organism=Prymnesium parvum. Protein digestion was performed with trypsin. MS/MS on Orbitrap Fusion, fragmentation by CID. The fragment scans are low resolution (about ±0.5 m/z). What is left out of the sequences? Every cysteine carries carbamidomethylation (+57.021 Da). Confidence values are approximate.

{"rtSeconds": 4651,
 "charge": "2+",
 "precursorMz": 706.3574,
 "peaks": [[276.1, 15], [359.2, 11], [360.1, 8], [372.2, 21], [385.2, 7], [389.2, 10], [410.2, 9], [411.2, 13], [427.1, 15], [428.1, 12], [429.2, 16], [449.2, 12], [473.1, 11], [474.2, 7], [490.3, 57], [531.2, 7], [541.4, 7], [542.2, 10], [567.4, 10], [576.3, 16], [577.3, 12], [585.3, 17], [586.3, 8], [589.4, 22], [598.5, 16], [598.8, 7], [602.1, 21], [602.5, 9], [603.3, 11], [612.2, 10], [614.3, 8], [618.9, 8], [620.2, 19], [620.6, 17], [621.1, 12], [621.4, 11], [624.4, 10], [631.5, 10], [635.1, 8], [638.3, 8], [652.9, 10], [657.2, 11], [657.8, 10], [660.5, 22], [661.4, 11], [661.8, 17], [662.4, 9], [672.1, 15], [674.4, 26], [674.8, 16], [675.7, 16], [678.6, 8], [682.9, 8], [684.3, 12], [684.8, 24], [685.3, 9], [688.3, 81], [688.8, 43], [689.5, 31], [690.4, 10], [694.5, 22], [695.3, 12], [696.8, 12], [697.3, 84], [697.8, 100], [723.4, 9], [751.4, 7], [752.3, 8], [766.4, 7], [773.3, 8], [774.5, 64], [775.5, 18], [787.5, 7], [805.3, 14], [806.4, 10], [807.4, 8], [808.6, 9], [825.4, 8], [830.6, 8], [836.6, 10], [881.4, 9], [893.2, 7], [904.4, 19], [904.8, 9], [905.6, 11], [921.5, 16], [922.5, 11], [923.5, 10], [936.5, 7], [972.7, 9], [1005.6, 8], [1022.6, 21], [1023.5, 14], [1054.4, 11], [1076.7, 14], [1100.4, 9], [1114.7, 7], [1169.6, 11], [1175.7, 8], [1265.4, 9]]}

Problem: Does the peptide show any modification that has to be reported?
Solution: Yes. To be listed: oxidation on M3.

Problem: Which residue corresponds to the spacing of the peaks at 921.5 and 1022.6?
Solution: Gap: 101.1 | Match: threonine (T) | Residue mass: 101.0

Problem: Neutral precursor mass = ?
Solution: Neutral mass: 1410.700 Da; formula: (m/z − 1.00728) × 2.

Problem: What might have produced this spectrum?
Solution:
* EIM[Oxidation]TFNAVTLEK, probability 99%

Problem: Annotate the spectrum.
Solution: y2 276.1 | y3-NH3 or b3-H2O 372.2 | y3 389.2 | y4 490.3 | y5 589.4 | b5-H2O 620.2 | b5 638.3 | y6 660.5 | y6 iso1 661.4 | precursor-H2O 2+ 697.8 | b6 752.3 | y7 774.5 | y7 iso1 775.5 | y8 921.5 | y9 1022.6 | y10 1169.6

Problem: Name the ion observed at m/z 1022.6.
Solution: The ion at m/z 1022.6 is y9, corresponding to the last 9 residues (TFNAVTLEK), charge 1+.